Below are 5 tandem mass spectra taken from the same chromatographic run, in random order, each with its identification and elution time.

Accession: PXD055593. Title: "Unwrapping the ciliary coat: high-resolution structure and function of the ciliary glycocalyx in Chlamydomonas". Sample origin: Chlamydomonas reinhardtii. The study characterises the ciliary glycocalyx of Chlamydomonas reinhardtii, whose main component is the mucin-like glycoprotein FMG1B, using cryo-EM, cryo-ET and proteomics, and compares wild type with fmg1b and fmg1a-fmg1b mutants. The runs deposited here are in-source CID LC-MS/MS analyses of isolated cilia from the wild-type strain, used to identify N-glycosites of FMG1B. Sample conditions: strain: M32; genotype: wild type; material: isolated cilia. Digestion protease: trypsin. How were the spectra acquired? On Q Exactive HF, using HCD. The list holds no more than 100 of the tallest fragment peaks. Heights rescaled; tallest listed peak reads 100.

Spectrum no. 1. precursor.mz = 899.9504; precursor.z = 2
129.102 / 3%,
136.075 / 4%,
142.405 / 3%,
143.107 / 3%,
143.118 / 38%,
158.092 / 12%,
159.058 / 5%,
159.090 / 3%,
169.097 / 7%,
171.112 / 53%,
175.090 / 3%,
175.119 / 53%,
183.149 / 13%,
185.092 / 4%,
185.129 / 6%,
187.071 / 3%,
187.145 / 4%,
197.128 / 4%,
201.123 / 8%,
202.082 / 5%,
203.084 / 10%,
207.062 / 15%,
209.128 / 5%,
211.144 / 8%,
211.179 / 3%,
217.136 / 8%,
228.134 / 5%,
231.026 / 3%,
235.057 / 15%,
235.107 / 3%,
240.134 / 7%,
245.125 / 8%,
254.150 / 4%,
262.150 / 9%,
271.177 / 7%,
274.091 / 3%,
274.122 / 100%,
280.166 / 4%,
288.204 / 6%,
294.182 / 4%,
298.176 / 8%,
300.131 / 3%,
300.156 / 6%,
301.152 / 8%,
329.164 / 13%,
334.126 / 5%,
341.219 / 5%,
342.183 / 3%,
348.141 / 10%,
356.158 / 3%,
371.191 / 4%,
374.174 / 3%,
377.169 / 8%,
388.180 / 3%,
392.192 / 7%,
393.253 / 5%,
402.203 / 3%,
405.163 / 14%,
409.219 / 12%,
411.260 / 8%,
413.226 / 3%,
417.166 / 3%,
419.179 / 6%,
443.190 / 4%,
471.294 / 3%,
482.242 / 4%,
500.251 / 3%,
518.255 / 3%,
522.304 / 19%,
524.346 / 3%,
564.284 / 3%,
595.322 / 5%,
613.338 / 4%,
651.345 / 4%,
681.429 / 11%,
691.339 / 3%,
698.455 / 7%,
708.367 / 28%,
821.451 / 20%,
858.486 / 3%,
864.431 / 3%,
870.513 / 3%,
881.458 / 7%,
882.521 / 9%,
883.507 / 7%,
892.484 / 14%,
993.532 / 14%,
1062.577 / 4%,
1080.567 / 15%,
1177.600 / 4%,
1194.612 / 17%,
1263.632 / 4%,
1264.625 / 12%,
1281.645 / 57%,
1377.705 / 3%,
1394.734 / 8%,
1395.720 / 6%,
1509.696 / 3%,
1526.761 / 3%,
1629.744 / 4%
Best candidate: AVCMISNSTAIGEIFSR
P(correct): 99%
Could also be: none found
Fragment ions:
y1 175.12
y2 262.15
y3 409.22
y4 522.30
y5 651.35
y6 708.37
y7 821.45
y8 892.48
y9 993.53
y10 1080.57
y11 1194.61
y12 1281.65
y13 1394.73
y16^2 864.43
b2 171.11
b3 274.12
b4 405.16
y1-NH3 158.09
y2-NH3 245.13
y3-NH3 392.19
y6-NH3 691.34
y12-H2O 1263.63
y12-NH3 1264.63
y13-NH3 1377.71
a2 143.12
a4 377.17
int. VC-CO 175.09
int. AI 185.13
int. GE 187.07
int. IS 201.12
int. SN 202.08
int. VC 203.08
int. CM-CO 207.06
int. CM 235.06
int. FS 235.11
int. IGE 300.16
int. VCM 334.13
int. CMI 348.14
int. AIGE 371.19
RT: 166.4 min

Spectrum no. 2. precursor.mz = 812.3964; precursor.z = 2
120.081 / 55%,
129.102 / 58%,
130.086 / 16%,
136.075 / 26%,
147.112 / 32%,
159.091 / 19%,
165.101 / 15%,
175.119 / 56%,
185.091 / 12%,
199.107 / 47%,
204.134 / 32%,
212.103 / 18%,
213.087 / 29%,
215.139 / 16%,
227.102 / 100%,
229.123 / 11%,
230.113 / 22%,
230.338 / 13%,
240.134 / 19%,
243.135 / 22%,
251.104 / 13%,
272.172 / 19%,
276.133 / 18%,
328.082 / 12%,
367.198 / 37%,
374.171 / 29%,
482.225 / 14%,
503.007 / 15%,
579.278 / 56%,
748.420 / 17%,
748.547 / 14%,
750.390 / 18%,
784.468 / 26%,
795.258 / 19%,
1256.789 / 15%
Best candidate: PEFQWTQKPDYGK
P(correct): 99%
Could also be: none found
Fragment ions:
y1 147.11
y2 204.13
y3 367.20
y4 482.23
y5 579.28
b2 227.10
b3 374.17
y1-H2O 129.10
y1-NH3 130.09
a2 199.11
int. PD-CO 185.09
int. TQ-H2O 212.10
int. PD 213.09
int. TQ 230.11
int. FQ 276.13
immonium F 120.08
immonium Y 136.08
immonium W 159.09
RT: 98.6 min

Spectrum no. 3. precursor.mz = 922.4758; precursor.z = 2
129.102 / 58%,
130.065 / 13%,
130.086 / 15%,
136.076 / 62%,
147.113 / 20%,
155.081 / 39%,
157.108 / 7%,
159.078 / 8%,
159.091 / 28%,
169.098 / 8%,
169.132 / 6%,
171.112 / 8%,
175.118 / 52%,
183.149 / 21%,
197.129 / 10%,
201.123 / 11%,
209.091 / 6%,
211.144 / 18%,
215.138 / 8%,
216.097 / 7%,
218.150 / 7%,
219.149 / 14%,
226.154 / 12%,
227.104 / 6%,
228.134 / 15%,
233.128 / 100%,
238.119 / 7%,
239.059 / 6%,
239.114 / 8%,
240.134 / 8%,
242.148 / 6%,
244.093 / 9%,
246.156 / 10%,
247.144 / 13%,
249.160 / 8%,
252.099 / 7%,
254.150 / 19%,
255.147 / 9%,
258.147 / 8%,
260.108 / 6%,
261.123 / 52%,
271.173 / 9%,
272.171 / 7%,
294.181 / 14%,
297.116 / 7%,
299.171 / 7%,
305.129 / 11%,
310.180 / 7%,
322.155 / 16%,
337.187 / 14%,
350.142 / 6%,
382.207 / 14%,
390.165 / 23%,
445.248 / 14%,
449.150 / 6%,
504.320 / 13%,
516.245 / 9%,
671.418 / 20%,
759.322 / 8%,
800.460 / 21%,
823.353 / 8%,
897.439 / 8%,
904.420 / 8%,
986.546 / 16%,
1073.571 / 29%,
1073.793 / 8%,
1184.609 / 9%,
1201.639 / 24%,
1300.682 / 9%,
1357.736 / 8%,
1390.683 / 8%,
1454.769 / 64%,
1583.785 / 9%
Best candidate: PYEPGVQSWELIAQAR
P(correct): 99%
Could also be: none found
Fragment ions:
y1 175.12
y2 246.16
y4 445.25
y6 671.42
y7 800.46
y8 986.55
y9 1073.57
y10 1201.64
y13 1454.77
b2 261.12
b3 390.17
y1-H2O 157.11
y10-NH3 1184.61
a2 233.13
int. PG 155.08
int. EP-H2O 209.09
int. QS 216.10
int. EP 227.10
int. VQ 228.13
int. PGV 254.15
int. PGVQ 382.21
int. SWEL 516.25
immonium Y 136.08
immonium W 159.09
RT: 140.1 min

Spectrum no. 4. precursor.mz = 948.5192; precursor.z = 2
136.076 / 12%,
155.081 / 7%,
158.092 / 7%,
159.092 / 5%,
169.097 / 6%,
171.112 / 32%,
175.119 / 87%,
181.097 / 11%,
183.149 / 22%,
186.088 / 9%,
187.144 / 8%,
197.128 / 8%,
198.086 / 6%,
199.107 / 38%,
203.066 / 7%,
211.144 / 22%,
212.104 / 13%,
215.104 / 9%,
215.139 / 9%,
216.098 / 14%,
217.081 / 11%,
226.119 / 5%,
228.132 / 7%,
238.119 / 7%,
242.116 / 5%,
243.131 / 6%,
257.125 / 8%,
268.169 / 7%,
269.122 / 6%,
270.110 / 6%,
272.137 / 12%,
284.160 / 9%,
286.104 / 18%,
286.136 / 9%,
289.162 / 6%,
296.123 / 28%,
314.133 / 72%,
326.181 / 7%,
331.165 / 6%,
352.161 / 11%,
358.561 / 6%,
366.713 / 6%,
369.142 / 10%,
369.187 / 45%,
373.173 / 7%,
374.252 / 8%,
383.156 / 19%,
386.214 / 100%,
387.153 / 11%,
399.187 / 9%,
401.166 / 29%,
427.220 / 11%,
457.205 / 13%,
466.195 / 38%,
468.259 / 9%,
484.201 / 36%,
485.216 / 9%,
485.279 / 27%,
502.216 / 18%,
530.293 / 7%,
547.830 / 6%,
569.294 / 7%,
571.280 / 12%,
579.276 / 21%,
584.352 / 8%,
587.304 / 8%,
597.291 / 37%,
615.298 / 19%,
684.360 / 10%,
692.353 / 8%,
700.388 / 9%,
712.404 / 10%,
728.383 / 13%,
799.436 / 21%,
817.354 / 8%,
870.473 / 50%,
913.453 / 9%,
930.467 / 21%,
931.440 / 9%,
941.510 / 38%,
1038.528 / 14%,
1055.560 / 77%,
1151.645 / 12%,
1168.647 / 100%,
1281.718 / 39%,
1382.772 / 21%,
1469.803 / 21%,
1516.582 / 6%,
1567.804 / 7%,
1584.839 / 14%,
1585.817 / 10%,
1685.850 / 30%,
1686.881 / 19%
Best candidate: IPTDSTILNAASQVVPNR
P(correct): 99%
Could also be: none found
Fragment ions:
y1 175.12
y2 289.16
y3 386.21
y4 485.28
y5 584.35
y6 712.40
y7 799.44
y8 870.47
y9 941.51
y10 1055.56
y11 1168.65
y12 1281.72
y13 1382.77
y14 1469.80
y15 1584.84
y16 1685.85
b2 211.14
b4 427.22
b6 615.30
b7 728.38
y1-NH3 158.09
y2-NH3 272.14
y3-NH3 369.19
y4-NH3 468.26
y10-NH3 1038.53
y15-NH3 1567.80
b6-H2O 597.29
a2 183.15
a6 587.30
a7 700.39
int. PT-CO 171.11
int. PT-H2O 181.10
int. NA 186.09
int. TI-CO 187.14
int. VP 197.13
int. SQ-H2O 198.09
int. PT 199.11
int. DS 203.07
int. PN 212.10
int. TI 215.14
int. SQ 216.10
int. TD 217.08
int. LN 228.13
int. NAA 257.13
int. PTD-H2O 296.12
int. PTD 314.13
int. PTDS 401.17
int. PTDST 502.22
RT: 169.0 min

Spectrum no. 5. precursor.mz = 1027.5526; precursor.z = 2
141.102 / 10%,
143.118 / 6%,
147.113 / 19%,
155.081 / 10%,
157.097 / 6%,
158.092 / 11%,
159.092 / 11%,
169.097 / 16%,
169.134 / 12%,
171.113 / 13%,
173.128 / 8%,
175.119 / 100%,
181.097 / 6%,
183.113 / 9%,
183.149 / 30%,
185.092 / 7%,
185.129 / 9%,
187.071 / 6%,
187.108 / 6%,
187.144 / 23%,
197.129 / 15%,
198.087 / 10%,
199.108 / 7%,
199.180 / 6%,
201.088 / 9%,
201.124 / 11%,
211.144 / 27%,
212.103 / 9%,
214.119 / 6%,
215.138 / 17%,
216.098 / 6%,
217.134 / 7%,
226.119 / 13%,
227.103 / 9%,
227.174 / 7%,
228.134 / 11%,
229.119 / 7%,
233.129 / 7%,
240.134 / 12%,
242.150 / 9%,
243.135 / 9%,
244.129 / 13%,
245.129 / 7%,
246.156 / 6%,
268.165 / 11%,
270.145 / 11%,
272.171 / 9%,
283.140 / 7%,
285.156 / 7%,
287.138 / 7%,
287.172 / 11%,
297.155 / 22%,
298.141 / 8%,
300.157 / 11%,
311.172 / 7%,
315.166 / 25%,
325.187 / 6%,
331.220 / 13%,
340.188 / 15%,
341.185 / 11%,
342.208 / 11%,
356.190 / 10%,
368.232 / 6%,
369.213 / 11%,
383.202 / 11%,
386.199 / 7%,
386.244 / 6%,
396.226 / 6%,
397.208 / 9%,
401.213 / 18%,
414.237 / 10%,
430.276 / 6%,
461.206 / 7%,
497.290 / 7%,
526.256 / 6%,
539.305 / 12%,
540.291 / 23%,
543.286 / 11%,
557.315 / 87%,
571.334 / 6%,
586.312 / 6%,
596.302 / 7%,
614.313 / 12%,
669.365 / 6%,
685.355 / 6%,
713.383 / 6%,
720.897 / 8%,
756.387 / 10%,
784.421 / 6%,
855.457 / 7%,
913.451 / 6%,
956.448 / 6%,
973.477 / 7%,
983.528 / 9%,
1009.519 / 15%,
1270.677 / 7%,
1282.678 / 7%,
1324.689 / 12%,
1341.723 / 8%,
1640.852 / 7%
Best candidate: VGSAVAEVAAILAETDPERR
P(correct): 99%
Could also be: none found
Fragment ions:
y1 175.12
y2 331.22
y4 557.32
y8 973.48
y11 1270.68
y12 1341.72
y13^2 720.90
y15 1640.85
b2 157.10
b3 244.13
b4 315.17
b5 414.24
b7 614.31
b8 713.38
b9 784.42
b10 855.46
y1-NH3 158.09
y4-H2O 539.31
y4-NH3 540.29
y8-NH3 956.45
y12-NH3 1324.69
b3-H2O 226.12
b4-H2O 297.16
b5-H2O 396.23
b7-H2O 596.30
a4 287.17
int. GSA-H2O 198.09
int. GSA 216.10
int. AVA 242.15
int. VAE 300.16
int. PER 383.20
RT: 172.7 min